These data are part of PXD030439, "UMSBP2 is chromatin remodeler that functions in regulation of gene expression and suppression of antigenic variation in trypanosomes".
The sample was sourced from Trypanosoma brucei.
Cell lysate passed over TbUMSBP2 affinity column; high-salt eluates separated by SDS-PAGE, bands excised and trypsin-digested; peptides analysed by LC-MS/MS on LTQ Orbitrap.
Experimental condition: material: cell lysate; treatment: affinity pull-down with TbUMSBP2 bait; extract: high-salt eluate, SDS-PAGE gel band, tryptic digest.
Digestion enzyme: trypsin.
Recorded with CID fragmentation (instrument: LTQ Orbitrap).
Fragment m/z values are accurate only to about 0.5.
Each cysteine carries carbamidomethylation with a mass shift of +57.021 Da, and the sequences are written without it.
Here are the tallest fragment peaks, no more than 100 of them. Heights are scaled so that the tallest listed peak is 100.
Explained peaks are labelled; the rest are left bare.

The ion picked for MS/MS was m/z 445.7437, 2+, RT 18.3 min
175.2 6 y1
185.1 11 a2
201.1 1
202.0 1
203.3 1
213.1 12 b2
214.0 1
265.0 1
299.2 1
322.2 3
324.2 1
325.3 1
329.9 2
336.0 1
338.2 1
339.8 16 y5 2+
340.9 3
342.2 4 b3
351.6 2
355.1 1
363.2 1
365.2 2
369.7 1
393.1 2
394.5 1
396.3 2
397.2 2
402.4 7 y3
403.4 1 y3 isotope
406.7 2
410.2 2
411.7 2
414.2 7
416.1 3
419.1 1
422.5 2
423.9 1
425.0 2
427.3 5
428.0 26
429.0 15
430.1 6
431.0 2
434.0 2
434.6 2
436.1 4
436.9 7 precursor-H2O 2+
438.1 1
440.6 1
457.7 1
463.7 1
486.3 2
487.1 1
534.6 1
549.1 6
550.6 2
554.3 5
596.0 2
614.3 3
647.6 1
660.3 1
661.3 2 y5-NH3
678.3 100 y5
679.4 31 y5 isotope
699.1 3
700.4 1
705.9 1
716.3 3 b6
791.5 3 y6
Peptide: VIEM[Oxidation]NIR
Certainty: confident
Modified residues: oxidation on M4; Formula: C37H67N11O12S; Theoretical neutral mass: 889.4691 Da; Precursor error: +4.2 ppm; Cleavages seen: 5 of 6; Measured neutral mass: 889.473 Da